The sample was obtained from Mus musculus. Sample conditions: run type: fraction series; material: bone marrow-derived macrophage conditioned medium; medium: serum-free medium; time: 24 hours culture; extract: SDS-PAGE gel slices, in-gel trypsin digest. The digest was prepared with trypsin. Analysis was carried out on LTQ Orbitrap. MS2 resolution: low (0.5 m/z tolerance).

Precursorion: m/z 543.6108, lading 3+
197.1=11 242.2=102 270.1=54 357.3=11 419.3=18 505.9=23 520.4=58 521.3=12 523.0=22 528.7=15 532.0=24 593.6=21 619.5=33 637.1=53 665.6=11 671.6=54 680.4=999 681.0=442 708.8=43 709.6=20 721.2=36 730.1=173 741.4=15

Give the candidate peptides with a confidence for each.
#1 [+57.0215]-IVSSKDYC[+57.0215]VTANSK (85%)

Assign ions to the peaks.
y4 at 419.3; y5 +T at 520.4; y6 +V at 619.5; y10^2 at 593.6; y11^2 +S at 637.1; y12^2 +S at 680.4; y13^2 +V at 730.1; b2 +[+57.0215]-IV at 270.1; b3 +S at 357.3; b8^2 at 505.9; y12-H2O^2 at 671.6; a2 at 242.2; y5 iso1 at 521.3